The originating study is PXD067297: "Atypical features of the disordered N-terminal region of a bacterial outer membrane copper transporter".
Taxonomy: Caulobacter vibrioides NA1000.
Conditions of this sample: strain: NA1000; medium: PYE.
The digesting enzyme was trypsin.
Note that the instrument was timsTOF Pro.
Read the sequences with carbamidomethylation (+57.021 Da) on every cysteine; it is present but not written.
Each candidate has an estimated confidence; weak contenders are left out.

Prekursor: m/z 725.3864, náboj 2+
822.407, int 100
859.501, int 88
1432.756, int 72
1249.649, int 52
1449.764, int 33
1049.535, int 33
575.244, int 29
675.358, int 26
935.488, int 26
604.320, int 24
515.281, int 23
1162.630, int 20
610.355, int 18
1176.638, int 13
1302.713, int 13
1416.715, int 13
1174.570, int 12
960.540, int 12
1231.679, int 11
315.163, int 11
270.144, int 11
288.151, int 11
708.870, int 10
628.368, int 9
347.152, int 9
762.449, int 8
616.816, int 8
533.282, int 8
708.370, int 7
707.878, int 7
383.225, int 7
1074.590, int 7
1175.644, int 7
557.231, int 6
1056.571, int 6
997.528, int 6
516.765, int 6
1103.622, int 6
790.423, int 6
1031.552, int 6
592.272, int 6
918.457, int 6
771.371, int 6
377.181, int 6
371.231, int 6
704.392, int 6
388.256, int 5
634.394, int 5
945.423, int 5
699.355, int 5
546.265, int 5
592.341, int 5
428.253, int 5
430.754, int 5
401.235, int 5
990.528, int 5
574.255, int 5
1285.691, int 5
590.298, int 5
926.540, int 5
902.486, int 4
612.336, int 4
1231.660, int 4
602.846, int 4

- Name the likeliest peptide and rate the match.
  1) TVSINIPHQLGAAE - 99%

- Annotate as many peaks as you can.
  270.14: b3-H2O; 288.15: b3; 315.16: int. SIN; 347.15: y4; 383.23: b4-H2O; 401.24: b4; 515.28: b5; 516.77: y10-NH3(2+); 533.28: int. PHQLG; 604.32: int. PHQLGA; 610.36: b6-H2O; 616.82: y12-NH3(2+); 628.37: b6; 822.41: y8; 918.46: y9-NH3; 935.49: y9; 990.53: b9; 1049.54: y10; 1103.62: b10; 1162.63: y11; 1231.66: y12-H2O; 1231.68: b12; 1249.65: y12; 1285.69: b13-NH3; 1302.71: b13; 1449.76: prec

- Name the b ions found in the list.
  b3, b4, b5, b6, b9, b10, b12 and b13.